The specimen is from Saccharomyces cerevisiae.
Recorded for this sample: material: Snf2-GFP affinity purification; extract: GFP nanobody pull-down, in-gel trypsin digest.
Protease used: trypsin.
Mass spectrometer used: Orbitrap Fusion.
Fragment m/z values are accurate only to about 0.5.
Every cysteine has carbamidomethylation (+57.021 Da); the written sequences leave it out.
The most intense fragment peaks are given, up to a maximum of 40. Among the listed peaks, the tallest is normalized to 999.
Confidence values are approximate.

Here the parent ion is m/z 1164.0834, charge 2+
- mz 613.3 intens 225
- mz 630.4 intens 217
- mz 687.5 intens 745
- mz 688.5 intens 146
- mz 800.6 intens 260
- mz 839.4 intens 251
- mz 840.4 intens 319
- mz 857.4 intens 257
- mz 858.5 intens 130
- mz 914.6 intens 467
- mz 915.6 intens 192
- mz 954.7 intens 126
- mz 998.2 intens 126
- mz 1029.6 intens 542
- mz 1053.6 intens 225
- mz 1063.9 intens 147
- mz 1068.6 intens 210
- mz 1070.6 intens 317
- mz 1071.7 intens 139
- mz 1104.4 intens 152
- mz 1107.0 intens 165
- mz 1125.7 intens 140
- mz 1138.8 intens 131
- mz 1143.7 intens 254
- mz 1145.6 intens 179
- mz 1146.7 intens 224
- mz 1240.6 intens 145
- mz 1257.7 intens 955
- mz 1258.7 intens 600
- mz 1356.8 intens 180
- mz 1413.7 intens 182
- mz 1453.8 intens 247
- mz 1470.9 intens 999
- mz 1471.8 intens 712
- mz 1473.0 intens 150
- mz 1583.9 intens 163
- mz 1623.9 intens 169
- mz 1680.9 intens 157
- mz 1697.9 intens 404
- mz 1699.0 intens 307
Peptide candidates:
1. SLN(deam)SNININVNNN(deam)NIGQQQVK: 45%
2. SLNSN(deam)ININVNNN(deam)NIGQQQVK: 30%
3. SLN(deam)SNININVNNNN(deam)IGQQQVK: 5%
Organism: Saccharomyces cerevisiae; Observed mass: 2326.152 Da
Annotated peaks (top candidate):
mz,ion
687.5,y6
800.6,y7 +I
914.6,y8 +N
1029.6,y9 +N(deam)
1143.7,y10 +N
1257.7,y11 +N
1356.8,y12 +V
1470.9,y13 +N
1583.9,y14 +I
1697.9,y15 +N
857.4,b8
1070.6,b10 +NV
1413.7,b13 +NNN(deam)
1125.7,y10-18
1240.6,y11-17
1453.8,y13-17
613.3,b6-17
839.4,b8-18
840.4,b8-17
1053.6,b10-17
1623.9,b15-17
630.4,b6 or y5
1680.9,b16-17 or y15-17
688.5,y6 13C
858.5,b8 13C
915.6,y8 13C
1071.7,b10 13C
1258.7,y11 13C
1471.8,y13 13C
1699.0,y15 13C